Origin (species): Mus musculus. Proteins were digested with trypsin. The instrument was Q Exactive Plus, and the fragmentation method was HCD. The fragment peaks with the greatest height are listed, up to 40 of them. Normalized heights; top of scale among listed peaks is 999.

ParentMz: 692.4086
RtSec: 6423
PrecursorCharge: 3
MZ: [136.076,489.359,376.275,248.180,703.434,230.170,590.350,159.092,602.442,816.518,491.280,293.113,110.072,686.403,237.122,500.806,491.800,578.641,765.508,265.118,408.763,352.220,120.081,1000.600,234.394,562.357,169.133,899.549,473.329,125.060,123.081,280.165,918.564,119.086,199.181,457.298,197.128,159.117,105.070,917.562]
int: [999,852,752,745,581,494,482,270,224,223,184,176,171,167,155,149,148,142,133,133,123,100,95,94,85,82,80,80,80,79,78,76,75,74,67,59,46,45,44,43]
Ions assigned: y1+ +K[TMT6plex] (376.275), y2+ +I (489.359), y3+ +I (602.442), y4+ +Y (765.508), b2+ +[TMT6plex]-FN (491.280), b3+ +V (590.350), b4+ +L (703.434), b5+ +L (816.518), b6+ +T (917.562), b6-H2O+ (899.549), b7-H2O+ (1000.600), a3+ (562.357), parent-H2O+++ (686.403), int(TY-CO) (237.122), int(TY) (265.118), int(YE) (293.113), immonium F (120.081), immonium Y (136.076), tag ion (230.170)
Match: [TMT6plex]-FNVLLTTYEYIIK[TMT6plex] [very strong, 99%]
Elemental formula: C95[13C]8H161N17[15N]2O25
Theoretical neutral mass: 2074.2120 Da
Error: -3.9 ppm
Matched intensity: 69%
Bonds covered: 9 of 12
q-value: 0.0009
Precursor neutral mass: 2074.204 Da